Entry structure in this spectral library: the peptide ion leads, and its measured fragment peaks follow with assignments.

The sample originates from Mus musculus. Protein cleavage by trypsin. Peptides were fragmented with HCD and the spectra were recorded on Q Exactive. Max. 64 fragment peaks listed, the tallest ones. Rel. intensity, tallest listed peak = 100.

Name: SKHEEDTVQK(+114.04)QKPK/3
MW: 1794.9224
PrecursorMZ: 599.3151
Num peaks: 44
129.093 5
129.102 100 y1-H2O
147.113 4 y1
198.124 8 b2-H2O
199.108 6 b2-NH3
216.134 36 b2
226.155 7 y2-H2O
231.124 13
239.151 5
244.165 54 y2
267.109 6 internal-HE
335.182 7 b3-H2O
353.191 4 b3
371.204 4 internal-QK(+114.04)
372.261 12 y3
405.174 6 b7-H2O²⁺
414.181 5 b7²⁺
427.248 8 y6-NH3²⁺
463.714 4 b8²⁺
483.295 5 y4-NH3
500.318 7 y4
511.177 7 internal-HEED
527.606 62 y12³⁺
535.820 7 y8²⁺
561.296 5
580.312 7
593.314 17 precursor-H2O³⁺
611.276 4 b5
612.226 5
648.814 5 b10²⁺
657.853 7 y10²⁺
693.285 5
722.380 26 y11²⁺
730.239 4
742.456 24 y5
776.884 5 b12²⁺
781.892 5 y12-H2O²⁺
790.905 88 y12²⁺
827.352 17 b7
839.357 4
853.487 14 y6-NH3
870.511 31 y6
926.417 12 b8
1314.695 5 y10
Match confidence: 0.99

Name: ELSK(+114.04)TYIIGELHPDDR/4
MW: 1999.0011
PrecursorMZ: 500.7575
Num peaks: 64
147.113 9
155.117 8
171.113 7 internal-IG
175.119 58 y1
177.087 8
187.071 8 internal-GE
197.128 28
199.179 33 internal-II-CO
201.124 8 internal-LS
215.139 41 a2
225.123 15 b2-H2O
227.175 7 internal-II
237.123 6 internal-TY-CO
249.159 72 internal-YI-CO
251.150 15 internal-LH
263.139 7
265.118 8 internal-TY
271.116 20
277.155 14 internal-YI
288.203 15
290.145 87 y2
300.157 23 internal-IGE
301.694 6
312.158 8 b3-H2O
320.146 31 y5²⁺
336.711 7
346.176 41
376.689 16 y6²⁺
386.247 7
405.174 6 y3
409.219 16
431.223 6 internal-SK(+114.04)T
437.214 17 internal-GELH
445.242 16
467.776 21
469.719 100 y8²⁺
488.294 43
516.281 6
522.305 7
526.260 98 y9²⁺
550.299 22
554.295 5 b4-H2O
558.830 49
566.293 8
582.804 19 y10²⁺
594.288 8 internal-SK(+114.04)TY
601.379 30
637.332 15
639.281 48 y5
640.369 29
640.859 14
649.297 6
655.341 17 b5-H2O
672.417 50
711.437 13
732.044 12
752.369 26 y6
762.382 8
771.484 28
800.399 14
818.402 14 b6-H2O
934.548 22
938.435 46 y8
1051.517 6 y9
Match confidence: 0.99

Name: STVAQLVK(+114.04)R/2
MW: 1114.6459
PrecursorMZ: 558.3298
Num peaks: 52
84.045 7 immonium Q-NH3
84.081 20
86.097 14 immonium L/I
87.056 4
101.071 9 immonium Q
110.071 7
115.050 3
116.070 9
120.081 3
129.102 8
136.075 19
143.081 9
143.118 4 internal-VA-CO
161.092 13 a2
171.076 22 b2-H2O
171.113 9 internal-VA
173.128 5
175.119 27 y1
183.077 2
183.113 2
189.087 28 b2
200.104 7 internal-AQ
225.123 4
226.119 2
242.150 7 internal-QL
270.144 68 b3-H2O
288.155 22 b3
299.171 9 internal-VAQ
341.181 3 b4-H2O
342.215 3 internal-VK(+114.04)
359.192 8 b4
370.231 5
400.225 3
412.254 3 internal-VAQL
414.756 8 y6²⁺
417.256 24 y2
464.290 2 y7²⁺
468.567 2
516.324 43 y3
553.310 2
586.987 3
597.166 3
629.408 59 y4
646.829 4
674.824 3
731.673 3
739.455 3
740.436 9 y5-NH3
757.467 64 y5
811.473 7 y6-NH3
828.504 100 y6
927.574 23 y7
Match confidence: 0.99

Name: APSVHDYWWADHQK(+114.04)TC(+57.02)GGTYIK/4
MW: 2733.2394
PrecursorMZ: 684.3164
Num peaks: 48
219.057 6
253.092 22 internal-HD
260.195 24 y2
336.159 7
359.027 22
371.681 9
374.673 11
385.675 6 b7²⁺
429.087 23
429.199 7
439.191 7 internal-SVHD
443.197 20
464.254 7
464.719 22
478.713 8 b8²⁺
522.238 8
536.240 29
581.330 19 y5
593.614 9 y14³⁺
602.245 9
607.280 9 b6
638.353 40 y6
668.130 8
695.324 9 y11-NH3²⁺
699.308 22 internal-PSVHDY
703.841 35 y11²⁺
744.339 7
760.324 9
761.356 26 y12²⁺
770.343 44 b7
788.359 29 y13-NH3²⁺
794.025 38 y18³⁺
796.877 100 y13²⁺
826.384 12
856.062 11 y20³⁺
856.384 29
861.401 8
881.410 12 y8-H2O
888.403 34 y21³⁺
889.914 96 y14²⁺
899.422 40 y8
906.521 11
956.422 35 b8
976.463 8
982.955 28 y15²⁺
983.441 19
1122.011 17 y17²⁺
1141.562 13 y9
Match confidence: 0.99